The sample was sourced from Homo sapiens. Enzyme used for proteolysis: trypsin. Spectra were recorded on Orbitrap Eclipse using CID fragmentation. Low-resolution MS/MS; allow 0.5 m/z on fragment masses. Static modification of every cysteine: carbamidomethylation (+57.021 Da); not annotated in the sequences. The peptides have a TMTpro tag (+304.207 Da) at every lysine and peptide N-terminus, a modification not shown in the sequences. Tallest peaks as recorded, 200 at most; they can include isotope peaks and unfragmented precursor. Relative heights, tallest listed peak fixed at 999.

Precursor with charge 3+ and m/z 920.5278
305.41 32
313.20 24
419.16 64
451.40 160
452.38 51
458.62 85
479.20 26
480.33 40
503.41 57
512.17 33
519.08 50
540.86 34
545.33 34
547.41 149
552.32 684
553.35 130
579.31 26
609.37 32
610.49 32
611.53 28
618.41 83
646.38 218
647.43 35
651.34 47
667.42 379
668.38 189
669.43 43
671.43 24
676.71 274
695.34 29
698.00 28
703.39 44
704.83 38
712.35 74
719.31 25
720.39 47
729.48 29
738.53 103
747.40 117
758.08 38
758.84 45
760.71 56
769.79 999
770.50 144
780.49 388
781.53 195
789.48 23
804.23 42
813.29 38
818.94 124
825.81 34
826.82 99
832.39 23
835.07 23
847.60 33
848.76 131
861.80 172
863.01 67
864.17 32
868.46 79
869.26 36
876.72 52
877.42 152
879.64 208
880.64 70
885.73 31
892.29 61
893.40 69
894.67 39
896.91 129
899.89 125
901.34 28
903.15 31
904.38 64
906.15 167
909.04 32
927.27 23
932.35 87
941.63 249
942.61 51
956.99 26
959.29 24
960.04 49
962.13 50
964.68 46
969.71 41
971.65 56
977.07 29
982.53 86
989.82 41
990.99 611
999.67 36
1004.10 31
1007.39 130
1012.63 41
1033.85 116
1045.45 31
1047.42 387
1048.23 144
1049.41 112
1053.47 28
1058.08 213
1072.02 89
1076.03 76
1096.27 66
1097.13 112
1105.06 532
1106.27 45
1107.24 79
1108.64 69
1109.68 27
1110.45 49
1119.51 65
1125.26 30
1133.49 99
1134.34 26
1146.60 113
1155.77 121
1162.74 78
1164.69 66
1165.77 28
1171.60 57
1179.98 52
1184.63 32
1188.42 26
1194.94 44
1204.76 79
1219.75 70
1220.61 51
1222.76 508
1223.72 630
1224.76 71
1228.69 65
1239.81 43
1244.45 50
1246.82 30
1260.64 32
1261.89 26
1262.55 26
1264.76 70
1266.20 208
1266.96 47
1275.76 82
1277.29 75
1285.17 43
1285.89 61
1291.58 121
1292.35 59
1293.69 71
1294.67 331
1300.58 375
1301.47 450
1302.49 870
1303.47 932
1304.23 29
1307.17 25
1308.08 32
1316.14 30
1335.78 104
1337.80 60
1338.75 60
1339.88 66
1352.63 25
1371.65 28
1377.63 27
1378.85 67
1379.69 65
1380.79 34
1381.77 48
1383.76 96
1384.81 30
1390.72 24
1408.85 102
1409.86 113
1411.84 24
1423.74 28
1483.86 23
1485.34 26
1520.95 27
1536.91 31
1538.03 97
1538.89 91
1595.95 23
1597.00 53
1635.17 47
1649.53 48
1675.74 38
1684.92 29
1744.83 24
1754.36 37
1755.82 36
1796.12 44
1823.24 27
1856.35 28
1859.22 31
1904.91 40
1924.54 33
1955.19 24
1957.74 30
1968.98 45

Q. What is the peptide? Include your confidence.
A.
1) NQVTATKADGGTQVIDTK | 99%

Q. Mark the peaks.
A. y1 = 451.40; y1 M+1 = 452.38; b2 = 547.41; y2 = 552.32; y2 M+1 = 553.35; a3 = 618.41; b3 = 646.38; b3 M+1 = 647.43; y3 = 667.42; y3 M+1 = 668.38; b7 2+ = 676.71; b4-H2O = 729.48; y16 3+ = 738.53; b4 = 747.40; b9 2+ = 769.79; y4 = 780.49; y4 M+1 = 781.53; b11 2+ = 826.82; b12 2+ = 877.42; y5 = 879.64; y5 M+1 = 880.64; b14 2+ = 990.99; y14 2+ = 1007.39; b15 2+ = 1047.42; y15 2+ = 1058.08; b16 2+ = 1105.06; y7 = 1108.64; y7 M+1 = 1109.68; b17-NH3 2+ or b17-H2O 2+ = 1146.60; y9 = 1222.76; y10 = 1337.80; y10 M+1 = 1338.75; y11 = 1408.85; y11 M+1 = 1409.86; b9 = 1538.03; b9 M+1 = 1538.89